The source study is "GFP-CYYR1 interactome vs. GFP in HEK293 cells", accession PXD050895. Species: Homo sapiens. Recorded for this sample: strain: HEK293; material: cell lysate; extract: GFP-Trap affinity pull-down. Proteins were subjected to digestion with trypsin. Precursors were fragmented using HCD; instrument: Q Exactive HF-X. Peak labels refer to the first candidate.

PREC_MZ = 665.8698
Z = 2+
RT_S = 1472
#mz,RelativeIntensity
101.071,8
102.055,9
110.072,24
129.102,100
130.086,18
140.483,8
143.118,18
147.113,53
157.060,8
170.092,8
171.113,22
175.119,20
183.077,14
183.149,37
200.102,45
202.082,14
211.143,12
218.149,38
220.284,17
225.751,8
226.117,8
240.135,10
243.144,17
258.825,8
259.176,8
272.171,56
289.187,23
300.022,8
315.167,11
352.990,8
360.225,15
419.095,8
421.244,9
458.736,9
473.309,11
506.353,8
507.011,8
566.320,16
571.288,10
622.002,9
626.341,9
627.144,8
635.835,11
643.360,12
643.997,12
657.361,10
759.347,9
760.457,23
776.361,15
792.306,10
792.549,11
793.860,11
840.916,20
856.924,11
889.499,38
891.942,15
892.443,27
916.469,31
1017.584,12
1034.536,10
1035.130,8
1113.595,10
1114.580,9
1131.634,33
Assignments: 147.11 (y1), 218.15 (y2), 289.19 (y3), 360.23 (y4), 473.31 (y5), 760.46 (y8), 889.50 (y9), 1017.58 (y10), 1131.63 (y11), 566.32 (y11²⁺), 200.10 (b2), 571.29 (b5), 1113.60 (b11), 129.10 (y1-H2O), 130.09 (y1-NH3), 183.08 (b2-NH3), 657.36 (parent-NH3²⁺), 101.07 (immonium Q), 102.06 (immonium E)
Leading candidate: AQNKETSVLAAAK (secure)
Modified residues: none; Monoisotopic mass: 1329.7252 Da; Precursor error: -0.1 ppm; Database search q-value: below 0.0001; Precursor neutral mass: 1329.725 Da; Stretches of unproven order: A1-Q2, T6-V8